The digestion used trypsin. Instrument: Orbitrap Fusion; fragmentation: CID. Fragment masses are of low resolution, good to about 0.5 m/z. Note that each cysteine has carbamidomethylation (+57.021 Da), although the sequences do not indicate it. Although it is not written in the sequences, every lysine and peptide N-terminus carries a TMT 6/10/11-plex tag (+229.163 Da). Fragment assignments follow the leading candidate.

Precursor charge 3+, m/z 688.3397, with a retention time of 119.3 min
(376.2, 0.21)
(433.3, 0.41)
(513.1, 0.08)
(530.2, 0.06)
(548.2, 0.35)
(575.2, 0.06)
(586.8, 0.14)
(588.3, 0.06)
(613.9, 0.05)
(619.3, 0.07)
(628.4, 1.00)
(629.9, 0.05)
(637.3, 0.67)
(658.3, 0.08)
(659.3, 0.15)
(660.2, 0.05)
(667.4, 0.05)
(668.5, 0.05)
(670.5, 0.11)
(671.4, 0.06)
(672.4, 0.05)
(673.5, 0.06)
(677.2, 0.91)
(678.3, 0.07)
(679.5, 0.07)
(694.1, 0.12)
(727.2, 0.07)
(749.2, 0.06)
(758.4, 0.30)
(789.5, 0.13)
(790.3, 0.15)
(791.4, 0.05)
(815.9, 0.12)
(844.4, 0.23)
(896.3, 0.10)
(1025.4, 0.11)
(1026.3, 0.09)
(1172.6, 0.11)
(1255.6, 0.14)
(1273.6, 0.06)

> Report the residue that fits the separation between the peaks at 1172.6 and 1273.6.
Delta = 101.0; match: threonine (T) (residue mass 101.0).

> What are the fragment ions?
376.2: y1
433.3: y2
548.2: y3
677.2: y4
790.3: y5
658.3: y9^2
896.3: b5
1025.4: b6
513.1: b6^2
1172.6: b7
586.8: b7^2
1273.6: b8
637.3: b8^2
694.1: b9^2
758.4: b10^2
815.9: b11^2
844.4: b12^2
530.2: y3-18
659.3: y4-18
575.2: y8-18^2
1255.6: b8-18
628.4: b8-18^2
678.3: y4 13C
791.4: y5 13C
1026.3: b6 13C

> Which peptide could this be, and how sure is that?
1) EM[+15.9949]QDFEFTIEDGK	firm, 99%

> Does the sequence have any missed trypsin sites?
It has none.